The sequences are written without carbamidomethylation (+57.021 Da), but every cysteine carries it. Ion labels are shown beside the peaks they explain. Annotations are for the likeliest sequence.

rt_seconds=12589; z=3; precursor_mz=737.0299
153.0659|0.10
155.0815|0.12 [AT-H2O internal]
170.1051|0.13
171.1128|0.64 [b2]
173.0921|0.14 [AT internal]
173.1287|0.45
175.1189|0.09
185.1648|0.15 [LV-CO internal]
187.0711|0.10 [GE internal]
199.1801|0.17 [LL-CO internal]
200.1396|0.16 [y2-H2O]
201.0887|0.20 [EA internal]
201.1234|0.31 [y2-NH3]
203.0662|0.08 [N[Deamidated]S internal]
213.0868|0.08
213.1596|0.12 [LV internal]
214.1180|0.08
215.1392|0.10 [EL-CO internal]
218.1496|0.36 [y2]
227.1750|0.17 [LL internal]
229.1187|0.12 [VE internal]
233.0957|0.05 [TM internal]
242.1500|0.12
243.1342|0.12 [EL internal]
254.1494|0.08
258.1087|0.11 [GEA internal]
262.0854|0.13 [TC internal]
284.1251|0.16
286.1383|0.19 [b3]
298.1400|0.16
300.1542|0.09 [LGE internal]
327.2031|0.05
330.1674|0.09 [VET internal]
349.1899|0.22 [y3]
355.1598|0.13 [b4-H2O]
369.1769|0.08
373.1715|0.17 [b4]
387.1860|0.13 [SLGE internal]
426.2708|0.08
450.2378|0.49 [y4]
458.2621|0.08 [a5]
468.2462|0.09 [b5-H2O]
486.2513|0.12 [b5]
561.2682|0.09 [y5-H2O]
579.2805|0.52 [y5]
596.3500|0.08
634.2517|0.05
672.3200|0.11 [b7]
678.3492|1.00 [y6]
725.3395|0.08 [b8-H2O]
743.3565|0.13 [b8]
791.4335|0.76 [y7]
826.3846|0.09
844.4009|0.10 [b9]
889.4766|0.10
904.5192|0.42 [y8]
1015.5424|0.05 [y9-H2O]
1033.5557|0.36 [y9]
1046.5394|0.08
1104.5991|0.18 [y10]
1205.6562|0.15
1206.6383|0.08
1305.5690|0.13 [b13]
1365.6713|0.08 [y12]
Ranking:
#1 AVN[Deamidated]SLGEATCTAELLVETMAK, probability 0.99
Chemical formula: C92H157N23O35S2 | Matched intensity: 80% | Protein match: Myosin light chain kinase, smooth muscle (MYLK, H0Z1F4) | Order taken from the database: A1-V2, G6-E7, C10-T11, A20-K21

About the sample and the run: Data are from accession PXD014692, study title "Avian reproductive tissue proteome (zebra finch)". The sample comes from Taeniopygia guttata. The peptides result from digestion with trypsin. The spectra come from Q Exactive, and fragmentation was by HCD.